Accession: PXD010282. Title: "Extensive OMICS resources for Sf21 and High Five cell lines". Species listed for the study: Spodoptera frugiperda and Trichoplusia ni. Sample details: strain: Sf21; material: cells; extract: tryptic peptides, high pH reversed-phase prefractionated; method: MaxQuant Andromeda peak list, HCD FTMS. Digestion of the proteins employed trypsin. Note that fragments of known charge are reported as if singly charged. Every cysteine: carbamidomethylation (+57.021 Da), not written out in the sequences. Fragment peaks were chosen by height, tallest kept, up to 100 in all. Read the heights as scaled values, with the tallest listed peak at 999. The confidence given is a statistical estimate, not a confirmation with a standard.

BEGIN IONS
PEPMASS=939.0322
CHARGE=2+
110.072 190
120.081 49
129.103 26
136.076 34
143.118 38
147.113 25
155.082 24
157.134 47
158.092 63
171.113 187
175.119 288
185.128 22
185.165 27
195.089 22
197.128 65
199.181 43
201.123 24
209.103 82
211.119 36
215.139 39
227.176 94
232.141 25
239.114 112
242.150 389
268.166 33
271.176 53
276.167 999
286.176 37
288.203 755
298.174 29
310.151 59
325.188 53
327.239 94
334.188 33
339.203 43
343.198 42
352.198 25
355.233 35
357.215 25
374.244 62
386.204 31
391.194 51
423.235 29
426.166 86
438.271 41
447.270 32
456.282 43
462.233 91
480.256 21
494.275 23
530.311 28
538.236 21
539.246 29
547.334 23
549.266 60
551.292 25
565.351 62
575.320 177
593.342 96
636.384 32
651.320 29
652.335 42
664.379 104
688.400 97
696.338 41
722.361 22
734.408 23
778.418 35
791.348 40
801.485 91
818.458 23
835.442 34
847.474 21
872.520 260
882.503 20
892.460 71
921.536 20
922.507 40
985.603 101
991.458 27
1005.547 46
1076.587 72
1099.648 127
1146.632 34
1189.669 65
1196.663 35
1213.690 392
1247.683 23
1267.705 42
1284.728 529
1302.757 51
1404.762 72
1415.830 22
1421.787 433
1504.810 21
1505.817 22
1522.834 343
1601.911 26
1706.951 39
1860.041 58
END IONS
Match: VAAITHANNIALIIADTR 99%
Modified residues: none
Formula: C82H141N25O25
Precursor error: -1.7 ppm
Cleavages seen: 16 of 17
Precursor neutral mass: 1876.050 Da
Stretches of unproven order: V1-A2
Matched peaks: Imm-H 110.07, a2 143.12, int(AI-CO) 157.13, y1-NH3 158.09, b2 171.11, y1 175.12, int(AI) 185.13, int(IT-H2O) 197.13, int(LI-CO) 199.18, int(HA) 209.10, int(TH-CO) 211.12, int(IT) 215.14, int(LI) 227.18, int(TH) 239.11, b3 242.15, int(AIT-H2O) 268.17, y2 276.17, int(AIT) 286.18, int(THA) 310.15, a4 327.24, int(ITH-H2O) 334.19, int(ITH) 352.20, b4 355.23, int(AAIT) 357.22, y3 391.19, int(AITH) 423.24, b5-H2O 438.27, b5 456.28, y4 462.23, b10-H2O++ 494.28, y5 575.32, b6 593.34, a7 636.38, b7 664.38, y6 688.40, b8 778.42, y7 801.49, y15++ 818.46, y8 872.52, b9 892.46, y9 985.60, b10 1005.55, b11 1076.59, y10 1099.65, b12 1189.67, y11-NH3 1196.66, y11 1213.69, y12-NH3 1267.71, y12 1284.73, b13 1302.76, y13-NH3 1404.76, b14 1415.83, y13 1421.79, y14-H2O 1504.81, y14-NH3 1505.82, y14 1522.83, b16 1601.91, y16 1706.95